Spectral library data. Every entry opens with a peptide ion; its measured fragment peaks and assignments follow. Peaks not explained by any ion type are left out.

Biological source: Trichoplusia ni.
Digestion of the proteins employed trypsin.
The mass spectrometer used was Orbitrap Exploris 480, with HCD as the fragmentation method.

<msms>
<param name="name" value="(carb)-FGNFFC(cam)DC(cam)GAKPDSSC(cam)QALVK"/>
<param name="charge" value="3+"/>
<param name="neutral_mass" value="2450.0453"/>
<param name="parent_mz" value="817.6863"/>
<productMz>120.081 129.102 130.086 133.043 147.113 163.086 172.072 191.081 200.139 213.087 234.124 246.181 248.070 248.103 262.120 276.065 289.096 308.106 319.140 359.265 362.145 404.124 430.304 436.097 438.214 447.166 466.207 509.216 552.773 616.823 760.865 761.365 889.885 892.454 898.394 971.926 1007.482 1045.459 1093.957 1104.534 1130.991 1232.629 1360.684</productMz>
<abundance>100.0 41.8 7.8 6.0 14.7 47.2 6.3 23.6 2.6 2.8 8.6 12.2 2.9 9.6 3.9 4.3 3.9 3.0 23.3 4.6 10.4 5.8 4.6 2.5 5.6 2.5 4.0 9.1 6.0 5.3 8.8 11.8 2.9 9.9 21.9 22.4 2.8 4.7 3.5 54.2 7.3 6.6 3.7</abundance>
<ion>"F immonium" "y1-H2O" "y1-NH3" "C(cam) immonium" "y1" "a1" "int GN" "b1" "int AK" "int PD" "int NF-CO" "y2" "int SC(cam)" "b2" "int NF" "int C(cam)D" "int C(cam)Q" "int FC(cam)" "int GNF" "y3" "b3" "int DC(cam)GA" "y4" "int C(cam)DC(cam)" "y8-NH3++" "int SC(cam)QA" "int GNFF" "b4" "y10++" "y11++" "y14++" "y14++ isotope" "y16-NH3++" "y8" "y16++" "y17++" "y9" "y18++" "y19-NH3++" "y10" "y20++" "y11" "y13"</ion>
</msms>
Match confidence: 85%

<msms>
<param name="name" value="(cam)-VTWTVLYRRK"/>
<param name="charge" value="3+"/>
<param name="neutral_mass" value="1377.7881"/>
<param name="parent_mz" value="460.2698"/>
<productMz>129.102 136.076 147.113 159.091 230.149 240.134 258.144 260.139 270.123 288.134 303.214 389.180 417.768 468.293 552.327 552.821 561.332 602.851 603.346 605.350 608.337 611.856 616.848 718.436 817.504 918.551 935.577</productMz>
<abundance>100.0 6.7 1.4 6.9 6.1 1.6 3.0 7.0 2.1 5.0 1.3 1.2 1.8 13.8 2.0 7.8 53.3 3.3 9.1 3.1 1.2 59.2 4.9 4.2 4.1 7.4 1.6</abundance>
<ion>"a1" "Y immonium" "y1" "W immonium" "a2" "b2-H2O" "b2" "int TW-CO" "int TW-H2O" "int TW" "y2" "int TWT" "y6++" "y7++" "y8-H2O++" "y8-NH3++" "y8++" "y9-H2O++" "y9-NH3++" "y4-NH3" "b9-NH3++" "y9++" "b9++" "y5-NH3" "y6-NH3" "y7-NH3" "y7"</ion>
</msms>
Match confidence: 90%

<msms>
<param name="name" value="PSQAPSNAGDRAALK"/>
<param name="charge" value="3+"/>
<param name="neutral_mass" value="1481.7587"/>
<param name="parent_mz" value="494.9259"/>
<productMz>129.102 130.086 147.113 157.097 185.092 216.098 260.197 287.135 295.140 313.151 384.189 501.770 541.294 541.785 550.297 558.374 577.303 585.814 612.292 641.335 649.848 693.361 730.421 801.460 915.502 1002.531 1099.585 1153.589 1170.622</productMz>
<abundance>30.2 26.3 38.5 29.8 29.8 36.7 6.9 13.1 15.0 14.9 25.3 8.9 5.4 13.9 100.0 5.8 6.1 53.6 8.2 20.2 10.3 32.5 26.1 17.1 9.7 28.0 45.5 6.3 7.5</abundance>
<ion>"y1-H2O" "y1-NH3" "y1" "a2" "b2" "int SQ" "y2" "int SQA" "b3-H2O" "b3" "b4" "y10++" "y11-H2O++" "y11-NH3++" "y11++" "y5" "y12-NH3++" "y12++" "b13++" "y13-NH3++" "y13++" "y14++" "y7" "y8" "y9" "y10" "y11" "y12-NH3" "y12"</ion>
</msms>
Match confidence: 99%